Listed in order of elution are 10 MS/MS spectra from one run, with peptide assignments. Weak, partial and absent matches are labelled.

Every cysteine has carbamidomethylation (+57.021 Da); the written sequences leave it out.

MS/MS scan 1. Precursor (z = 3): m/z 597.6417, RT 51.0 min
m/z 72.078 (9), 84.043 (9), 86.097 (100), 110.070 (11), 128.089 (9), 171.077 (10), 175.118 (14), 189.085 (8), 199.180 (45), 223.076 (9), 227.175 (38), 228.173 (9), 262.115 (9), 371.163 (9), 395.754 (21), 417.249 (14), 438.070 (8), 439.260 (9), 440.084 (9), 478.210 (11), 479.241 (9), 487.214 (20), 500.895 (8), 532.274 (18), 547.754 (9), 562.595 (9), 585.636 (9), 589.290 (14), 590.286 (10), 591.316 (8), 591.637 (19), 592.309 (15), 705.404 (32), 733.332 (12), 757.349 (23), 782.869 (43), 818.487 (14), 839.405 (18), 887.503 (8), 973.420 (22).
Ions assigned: 175.118 (y(1) +R); 417.249 (y(3) +EL); 532.274 (y(4) +D); 589.290 (y(5) +G); 757.349 (y(7) +N[Ammonia-loss]A); 973.420 (y(9) +SE); 487.214 (y(9)++); 733.332 (y(15)++); 782.869 (y(16)++ +V); 839.405 (y(17)++ +L); 227.175 (b(2) +LL); 705.404 (b(8)); 818.487 (b(9) +I); 478.210 (y(9)-H2O++); 887.503 (b(10)-H2O); 199.180 (a(2)); 591.637 (prec-H2O+++); 72.078 (imm. V); 86.097 (imm. L/I); 110.070 (imm. H)
Leading candidate: LLVGHGAGISEN[Ammonia-loss]AGDELR (leaning, 75%)

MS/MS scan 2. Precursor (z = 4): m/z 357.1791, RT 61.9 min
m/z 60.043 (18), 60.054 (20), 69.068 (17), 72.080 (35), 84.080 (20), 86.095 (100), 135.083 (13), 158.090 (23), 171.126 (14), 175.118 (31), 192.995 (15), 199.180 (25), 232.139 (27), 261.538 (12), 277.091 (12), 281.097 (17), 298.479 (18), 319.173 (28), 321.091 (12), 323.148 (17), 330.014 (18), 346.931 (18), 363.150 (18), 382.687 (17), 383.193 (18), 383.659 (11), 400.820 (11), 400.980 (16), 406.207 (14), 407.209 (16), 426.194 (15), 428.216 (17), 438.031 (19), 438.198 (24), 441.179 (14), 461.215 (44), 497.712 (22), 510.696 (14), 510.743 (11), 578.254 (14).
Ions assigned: 175.118 (y(1) +R); 232.139 (y(2) +G); 319.173 (y(3) +S); 406.207 (y(4) +S); 158.090 (y(1)-NH3); 199.180 (a(2)); 60.043 (imm. S); 72.080 (imm. V); 86.095 (imm. L/I)
Leading candidate: ILANGWVEVSSGR + a calcium ion in place of two protons (+37.947 Da) (site open) (doubtful, 30%)

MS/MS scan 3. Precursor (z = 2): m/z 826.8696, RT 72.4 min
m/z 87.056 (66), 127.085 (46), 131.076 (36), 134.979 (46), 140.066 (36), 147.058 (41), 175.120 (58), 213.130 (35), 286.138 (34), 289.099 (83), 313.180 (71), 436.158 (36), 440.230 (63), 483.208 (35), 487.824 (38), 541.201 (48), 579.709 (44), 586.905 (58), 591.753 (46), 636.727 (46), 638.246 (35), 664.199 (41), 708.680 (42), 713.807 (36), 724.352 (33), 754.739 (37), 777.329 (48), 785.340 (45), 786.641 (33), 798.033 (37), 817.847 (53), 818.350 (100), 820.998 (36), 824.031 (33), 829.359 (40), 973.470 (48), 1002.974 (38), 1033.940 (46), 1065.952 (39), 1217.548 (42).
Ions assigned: -
Leading candidate: unassigned

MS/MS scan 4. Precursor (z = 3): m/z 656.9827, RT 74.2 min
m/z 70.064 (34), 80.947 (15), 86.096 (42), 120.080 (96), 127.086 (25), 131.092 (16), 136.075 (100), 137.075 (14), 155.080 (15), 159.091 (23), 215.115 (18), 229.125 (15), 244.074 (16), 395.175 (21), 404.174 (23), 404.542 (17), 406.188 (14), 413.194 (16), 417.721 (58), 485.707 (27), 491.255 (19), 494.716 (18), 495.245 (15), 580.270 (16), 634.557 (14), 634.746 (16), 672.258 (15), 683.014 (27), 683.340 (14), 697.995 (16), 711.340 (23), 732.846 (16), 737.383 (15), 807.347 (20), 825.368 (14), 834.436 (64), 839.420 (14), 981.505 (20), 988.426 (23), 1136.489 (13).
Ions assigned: 737.383 (y(6)); 834.436 (y(7) +P); 417.721 (y(7)++); 981.505 (y(8) +F); 491.255 (y(8)++); 825.368 (b(9)); 988.426 (b(10) +Y); 494.716 (b(10)++); 807.347 (b(9)-H2O); 485.707 (b(10)-H2O++); 70.064 (imm. P); 86.096 (imm. L/I); 120.080 (imm. F); 136.075 (imm. Y); 159.091 (imm. W)
Leading candidate: WHAGGTGGTYFPLSNEFK (fairly confident, 90%)
Bonds covered: 4 of 17; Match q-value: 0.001

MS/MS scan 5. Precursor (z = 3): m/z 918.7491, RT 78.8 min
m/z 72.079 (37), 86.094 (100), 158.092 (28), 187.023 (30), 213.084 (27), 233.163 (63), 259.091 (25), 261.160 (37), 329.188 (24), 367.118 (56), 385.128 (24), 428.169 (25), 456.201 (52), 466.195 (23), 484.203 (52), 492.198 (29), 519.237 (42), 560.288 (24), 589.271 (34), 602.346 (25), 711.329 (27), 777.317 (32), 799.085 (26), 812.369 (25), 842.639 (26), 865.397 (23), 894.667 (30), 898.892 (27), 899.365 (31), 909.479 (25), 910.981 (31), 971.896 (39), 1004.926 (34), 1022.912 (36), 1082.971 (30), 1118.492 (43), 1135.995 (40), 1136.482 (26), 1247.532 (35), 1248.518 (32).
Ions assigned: -
Leading candidate: none found

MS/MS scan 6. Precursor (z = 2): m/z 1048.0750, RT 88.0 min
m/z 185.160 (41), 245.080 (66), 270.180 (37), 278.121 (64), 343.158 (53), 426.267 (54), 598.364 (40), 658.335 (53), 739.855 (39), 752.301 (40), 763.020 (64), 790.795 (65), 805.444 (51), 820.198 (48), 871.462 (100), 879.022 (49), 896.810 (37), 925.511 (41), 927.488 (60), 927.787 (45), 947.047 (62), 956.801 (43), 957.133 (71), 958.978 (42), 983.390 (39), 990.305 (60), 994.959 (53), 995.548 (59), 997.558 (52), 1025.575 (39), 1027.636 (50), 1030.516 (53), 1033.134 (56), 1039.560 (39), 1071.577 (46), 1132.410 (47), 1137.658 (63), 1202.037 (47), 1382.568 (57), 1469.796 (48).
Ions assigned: 658.335 (y(6)); 871.462 (y(8) +GR); 1071.577 (y(10) +TV); 1469.796 (y(14)); 270.180 (b(3) +VGL); 925.511 (b(9)); 995.548 (b(19)++); 1039.560 (prec-NH3++)
Leading candidate: VGLLNEGELVTVGRPDQLVS (fairly confident, 85%)
Bonds covered: 7 of 19; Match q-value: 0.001

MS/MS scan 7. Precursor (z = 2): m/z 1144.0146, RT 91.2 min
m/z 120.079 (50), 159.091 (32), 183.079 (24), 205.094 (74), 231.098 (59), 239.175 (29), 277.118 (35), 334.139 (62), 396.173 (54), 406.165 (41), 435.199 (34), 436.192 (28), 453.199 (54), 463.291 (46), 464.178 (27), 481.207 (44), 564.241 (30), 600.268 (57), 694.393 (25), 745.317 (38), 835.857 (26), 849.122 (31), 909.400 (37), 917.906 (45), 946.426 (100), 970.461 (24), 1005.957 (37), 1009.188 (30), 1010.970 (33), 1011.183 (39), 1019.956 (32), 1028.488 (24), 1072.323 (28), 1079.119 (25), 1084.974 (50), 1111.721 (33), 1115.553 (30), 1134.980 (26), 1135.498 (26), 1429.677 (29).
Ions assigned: 396.173 (y(3) +FET); 453.199 (y(4) +G); 600.268 (y(5) +F); 1028.488 (b(9)); 1115.553 (b(10) +S); 1429.677 (b(12) +WQ); 917.906 (b(15)++ +EEF); 946.426 (b(16)++ +G); 1019.956 (b(17)++ +F); 231.098 (y(2)-H2O); 835.857 (b(14)-NH3++); 909.400 (b(15)-NH3++); 1010.970 (b(17)-H2O++); 1135.498 (prec-NH3++); 277.118 (int. EF); 334.139 (int. EFG); 481.207 (int. EFGF); 120.079 (imm. F); 159.091 (imm. W)
Leading candidate: LLHVTEYDGSWQEEFGFET (fairly confident, 90%)
Bonds covered: 7 of 18; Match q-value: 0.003

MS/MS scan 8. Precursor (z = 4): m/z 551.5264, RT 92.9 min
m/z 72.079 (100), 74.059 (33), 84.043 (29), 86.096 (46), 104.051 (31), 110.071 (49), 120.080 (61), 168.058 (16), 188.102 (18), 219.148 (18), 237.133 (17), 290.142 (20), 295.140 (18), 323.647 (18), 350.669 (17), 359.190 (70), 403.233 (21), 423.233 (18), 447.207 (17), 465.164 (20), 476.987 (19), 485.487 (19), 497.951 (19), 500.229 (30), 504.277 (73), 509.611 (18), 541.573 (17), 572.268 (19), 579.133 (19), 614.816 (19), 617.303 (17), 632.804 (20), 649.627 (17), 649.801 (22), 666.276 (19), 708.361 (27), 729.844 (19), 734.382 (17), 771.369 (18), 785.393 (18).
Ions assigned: 290.142 (y(2) +DR); 403.233 (y(3) +L); 504.277 (y(4) +T); 734.382 (y(6) +VM); 614.816 (y(9)++ +WHK[Carbamyl]); 323.647 (b(5)++); 649.801 (b(10)++); 617.303 (y(5)-H2O); 359.190 (y(6)-NH3++); 572.268 (b(9)-H2O++); 219.148 (a(2)); 237.133 (int. VH); 72.079 (imm. V); 74.059 (imm. T); 86.096 (imm. L/I); 104.051 (imm. M); 110.071 (imm. H); 120.080 (imm. F)
Leading candidate: FVHDFVETWHK[Carbamyl]VMTLDR (doubtful, 25%) or [Carbamyl]-FVHDFVETWHKVMTLDR (doubtful, 10%)

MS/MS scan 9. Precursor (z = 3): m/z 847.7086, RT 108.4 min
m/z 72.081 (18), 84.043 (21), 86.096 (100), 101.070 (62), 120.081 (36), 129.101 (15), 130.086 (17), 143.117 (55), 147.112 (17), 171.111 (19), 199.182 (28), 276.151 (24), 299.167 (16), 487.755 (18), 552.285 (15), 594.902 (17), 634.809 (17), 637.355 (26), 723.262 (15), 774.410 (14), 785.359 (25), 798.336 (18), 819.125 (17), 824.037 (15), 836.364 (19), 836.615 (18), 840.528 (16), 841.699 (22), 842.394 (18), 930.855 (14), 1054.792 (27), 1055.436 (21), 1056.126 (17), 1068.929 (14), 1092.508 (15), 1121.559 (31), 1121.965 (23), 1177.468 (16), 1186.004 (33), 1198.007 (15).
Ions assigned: 147.112 (y(1) +K); 276.151 (y(2) +E); 637.355 (y(5) +TLF); 774.410 (y(6) +H); 1121.559 (y(9) +EFA); 634.809 (y(10)++ +F); 1121.965 (y(18)++); 1186.004 (y(19)++ +Q); 171.111 (b(2) +AV); 299.167 (b(3) +Q); 1198.007 (b(20)++); 129.101 (y(1)-H2O); 130.086 (y(1)-NH3); 487.755 (y(8)-H2O++); 552.285 (y(9)-H2O++); 1055.436 (y(17)-H2O++); 1177.468 (y(19)-NH3++); 143.117 (a(2)); 841.699 (prec-H2O+++); 72.081 (imm. V); 84.043 (imm. E-H2O); 86.096 (imm. L/I); 101.070 (imm. Q); 120.081 (imm. F)
Leading candidate: AVQDETDDETFFEFAHTLFEK with a sodium ion in place of a proton (+21.982 Da) (unlocalised) (tentative, 40%)

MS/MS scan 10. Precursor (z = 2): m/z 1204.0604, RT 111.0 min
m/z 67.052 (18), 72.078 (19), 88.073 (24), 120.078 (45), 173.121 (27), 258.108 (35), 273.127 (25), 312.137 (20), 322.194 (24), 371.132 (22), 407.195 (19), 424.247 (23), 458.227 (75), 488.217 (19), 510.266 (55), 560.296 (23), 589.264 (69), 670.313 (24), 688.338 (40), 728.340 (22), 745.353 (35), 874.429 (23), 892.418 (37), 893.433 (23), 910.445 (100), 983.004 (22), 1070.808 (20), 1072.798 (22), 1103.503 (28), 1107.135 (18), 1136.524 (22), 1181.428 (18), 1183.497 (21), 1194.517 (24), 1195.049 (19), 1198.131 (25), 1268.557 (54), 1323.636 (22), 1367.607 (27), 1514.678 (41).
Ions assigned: 510.266 (y(4)); 910.445 (y(8)); 1268.557 (y(12)); 1367.607 (y(13) +V); 1514.678 (y(14) +F); 1103.503 (y(20)++); 458.227 (b(4)); 589.264 (b(5) +M); 688.338 (b(6) +V); 745.353 (b(7) +G); 892.418 (b(8) +F); 893.433 (y(8)-NH3); 1194.517 (y(11)-NH3); 670.313 (b(6)-H2O); 728.340 (b(7)-NH3); 1195.049 (prec-NH3++); 258.108 (int. EQ); 407.195 (int. ASTF); 488.217 (int. VEQM); 72.078 (imm. V); 120.078 (imm. F)
Leading candidate: TVEQMVGFFVGDADPMTASTFR picked at isotope +1 (fairly confident, 90%)
Bonds covered: 10 of 21; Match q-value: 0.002

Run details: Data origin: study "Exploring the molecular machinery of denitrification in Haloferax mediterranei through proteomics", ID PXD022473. organism=Haloferax mediterranei ATCC 33500. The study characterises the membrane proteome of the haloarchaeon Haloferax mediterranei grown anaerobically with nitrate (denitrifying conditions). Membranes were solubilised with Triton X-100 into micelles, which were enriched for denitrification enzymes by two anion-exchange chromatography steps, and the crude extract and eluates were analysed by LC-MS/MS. Sample conditions: strain: R-4 (ATCC 33500); material: membrane fraction (detergent micelles); genotype: wild type; treatment: anaerobic with 50 mM nitrate (denitrifying); time: 6 days anaerobic incubation; medium: 20% salt water with 0.5% yeast extract; extract: Triton X-100 solubilised membrane proteins; method: reversed-phase peptide LC, positive ESI QTOF, Auto MS/MS. Digestion protease: trypsin. Ions fragmented via CID.